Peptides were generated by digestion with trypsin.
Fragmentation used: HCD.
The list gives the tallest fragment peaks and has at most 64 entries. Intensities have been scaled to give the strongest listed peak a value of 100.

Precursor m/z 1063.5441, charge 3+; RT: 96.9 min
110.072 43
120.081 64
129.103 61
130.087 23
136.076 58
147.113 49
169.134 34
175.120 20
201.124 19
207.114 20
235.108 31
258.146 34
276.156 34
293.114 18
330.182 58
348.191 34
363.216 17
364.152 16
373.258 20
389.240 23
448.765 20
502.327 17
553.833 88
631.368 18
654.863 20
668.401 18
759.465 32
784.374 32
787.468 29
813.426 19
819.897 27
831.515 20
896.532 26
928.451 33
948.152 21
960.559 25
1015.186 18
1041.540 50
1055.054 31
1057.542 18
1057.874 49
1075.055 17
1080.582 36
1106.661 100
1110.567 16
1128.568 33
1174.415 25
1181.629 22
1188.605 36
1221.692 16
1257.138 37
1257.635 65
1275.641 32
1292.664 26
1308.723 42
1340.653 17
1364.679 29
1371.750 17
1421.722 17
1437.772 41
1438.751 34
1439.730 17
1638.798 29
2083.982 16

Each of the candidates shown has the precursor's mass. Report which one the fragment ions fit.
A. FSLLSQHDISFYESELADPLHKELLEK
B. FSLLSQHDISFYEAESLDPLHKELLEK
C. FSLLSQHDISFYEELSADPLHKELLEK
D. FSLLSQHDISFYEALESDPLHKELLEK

Candidate D: FSLLSQHDISFYEALESDPLHKELLEK. Matches among the b and y ions: 22 for A, 24 for B, 22 for C and 27 for D.

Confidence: 99%
Matched peaks:
H immonium 110.072
F immonium 120.081
y1-18 129.103
y1-17 130.087
Y immonium 136.076
y1 147.113
internal SL 201.124
a2 207.114
b2 235.108
y2-18 258.146
y2 276.156
internal YE 293.114
b3-18 330.182
b3 348.191
internal YEA 364.152
y3 389.240
y7^2 448.765
y4 502.327
y9^2 553.833
y5 631.368
y11^2 654.863
y6 759.465
b13^2 784.374
b7 813.426
b14^2 819.897
y7 896.532
b8 928.451
b9 1041.540
parent-18^3 1057.542
parent-17^3 1057.874
y9 1106.661
b10-18 1110.567
b10 1128.568
y20^2 1188.605
y10 1221.692
y21^2 1257.138
b11-18 1257.635
b11 1275.641
y11 1308.723
y23^2 1364.679
y12 1437.772
b14 1638.798